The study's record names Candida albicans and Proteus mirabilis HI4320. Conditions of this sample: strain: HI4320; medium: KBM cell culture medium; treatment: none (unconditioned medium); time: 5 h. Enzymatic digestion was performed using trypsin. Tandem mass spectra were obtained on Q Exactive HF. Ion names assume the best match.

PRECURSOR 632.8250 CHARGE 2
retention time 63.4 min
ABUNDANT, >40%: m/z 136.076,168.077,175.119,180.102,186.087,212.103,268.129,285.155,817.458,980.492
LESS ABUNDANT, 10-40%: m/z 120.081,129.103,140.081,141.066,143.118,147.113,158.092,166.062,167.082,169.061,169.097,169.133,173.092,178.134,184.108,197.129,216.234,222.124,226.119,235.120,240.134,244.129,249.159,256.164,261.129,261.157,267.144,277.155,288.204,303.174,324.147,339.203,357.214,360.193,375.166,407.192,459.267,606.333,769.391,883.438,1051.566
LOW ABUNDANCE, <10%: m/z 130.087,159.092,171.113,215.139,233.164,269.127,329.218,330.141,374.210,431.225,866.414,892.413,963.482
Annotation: y1 +R 175.12, y2 +Q 303.17, y4 +GV 459.27, y5 +F 606.33, y6 +Y 769.39, y7 +N 883.44, y8 +P 980.49, b2 +QG 186.09, b3 +V 285.16, y7-NH3 866.41, b2-H2O 168.08, b2-NH3 169.06, b3-H2O 267.14, b3-NH3 268.13, a2 158.09, int. VP-CO 169.13, int. PN-CO 184.11, int. VP 197.13, int. PN 212.10, int. PNY 375.17, immonium F 120.08, immonium Y 136.08
Match: QGVPNYFGVQR
Assignment confidence: 99%
Formula: C57H85N17O16
Calculated mass: 1263.6360 Da
Explained intensity: 52%
Backbone bonds with an ion: 8 of 10
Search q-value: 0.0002
Protein: tRNA pseudouridine synthase D (truD, B4F225)
Protein positions: 154-164
Organism: Proteus mirabilis
Residues whose order the peaks leave open: Q1-G2, G8-V9